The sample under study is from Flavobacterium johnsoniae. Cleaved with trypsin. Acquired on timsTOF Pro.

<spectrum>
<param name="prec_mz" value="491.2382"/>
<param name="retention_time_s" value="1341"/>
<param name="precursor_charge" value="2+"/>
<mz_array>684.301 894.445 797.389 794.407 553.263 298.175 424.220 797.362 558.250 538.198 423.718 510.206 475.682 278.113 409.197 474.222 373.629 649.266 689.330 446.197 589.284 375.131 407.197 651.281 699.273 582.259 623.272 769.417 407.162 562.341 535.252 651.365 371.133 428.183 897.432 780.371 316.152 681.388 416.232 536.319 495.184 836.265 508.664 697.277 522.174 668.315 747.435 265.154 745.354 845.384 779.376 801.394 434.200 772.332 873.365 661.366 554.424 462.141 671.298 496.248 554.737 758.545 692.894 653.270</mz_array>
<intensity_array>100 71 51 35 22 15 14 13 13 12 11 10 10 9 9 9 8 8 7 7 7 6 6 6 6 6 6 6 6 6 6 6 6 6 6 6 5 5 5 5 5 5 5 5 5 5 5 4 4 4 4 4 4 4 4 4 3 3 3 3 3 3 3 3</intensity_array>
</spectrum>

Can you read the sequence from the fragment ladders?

The neutral mass calculated from the precursor m/z 491.2382 and charge 2+ is 980.462 Da.

From a start of water plus a proton (19.018), the y ions read from the C-terminal end:
y 424.220: +405.202 = a stretch that the mass alone does not identify
y 553.263: +129.043 = E
y 684.301: +131.038 = M
y 797.389: +113.088 = L/I
y 894.445: +97.056 = P
The gap from the last y ion to the whole peptide (MH+) is 87.02, which corresponds to S

The b-ion series, read from the N-terminus, with a start of 1.007 (one proton):
b 298.175: +297.168 = a stretch that the mass alone does not identify
b 558.250: +260.075 = a gap that fits E + M (order open)
Last b ion to MH+ minus water: 405.21 = a stretch that the mass alone does not identify

Combined: SPLME{405.202}. These steps give only the mass of each gap. L stands for leucine or isoleucine, which have the same mass.

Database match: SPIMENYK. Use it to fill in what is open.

The gap of 405.202 is NYK, calculated 405.201.
The peptide's calculated mass is 980.464 Da.

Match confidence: very high, 99%
Ions assigned:
m/z 684.301: y5+
m/z 894.445: y7+
m/z 797.389: y6+
m/z 553.263: y4+
m/z 298.175: b3+
m/z 424.220: y3+
m/z 558.250: b5+
m/z 538.198: MENY internal
m/z 278.113: NY internal
m/z 407.197: y3-NH3+
m/z 535.252: y4-H2O+
m/z 780.371: y6-NH3+
m/z 779.376: y6-H2O+